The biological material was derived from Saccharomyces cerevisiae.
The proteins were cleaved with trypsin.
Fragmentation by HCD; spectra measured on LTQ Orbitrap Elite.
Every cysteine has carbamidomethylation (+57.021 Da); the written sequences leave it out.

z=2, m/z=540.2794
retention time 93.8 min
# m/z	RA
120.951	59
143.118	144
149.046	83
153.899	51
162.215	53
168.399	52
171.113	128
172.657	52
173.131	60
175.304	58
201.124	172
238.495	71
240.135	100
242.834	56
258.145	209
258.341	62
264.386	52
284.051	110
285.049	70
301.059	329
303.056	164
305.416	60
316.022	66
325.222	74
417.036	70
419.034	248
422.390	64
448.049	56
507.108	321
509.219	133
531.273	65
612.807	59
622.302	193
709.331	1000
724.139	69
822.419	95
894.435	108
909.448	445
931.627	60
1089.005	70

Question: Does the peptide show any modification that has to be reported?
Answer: Nope.

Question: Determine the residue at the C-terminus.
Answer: Arginine, written R.

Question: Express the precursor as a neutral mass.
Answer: With 1.00728 as the proton mass, (m/z − 1.00728) × 2 = 1078.544 Da.

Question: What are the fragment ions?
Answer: 709.331 = y6, 909.448 = y8, 258.145 = b3, 622.302 = y5, 201.124 = int. LS, 143.118 = a2, 509.219 = y4, 171.113 = b2, 240.135 = b3-H2O, 822.419 = y7, 531.273 = p-H2O²⁺, 173.131 = int. LS-CO

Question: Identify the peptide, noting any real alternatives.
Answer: GLSISLCSSR
Match confidence: confident, 99%

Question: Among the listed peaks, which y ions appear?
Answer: y4, y5, y6, y7 and y8.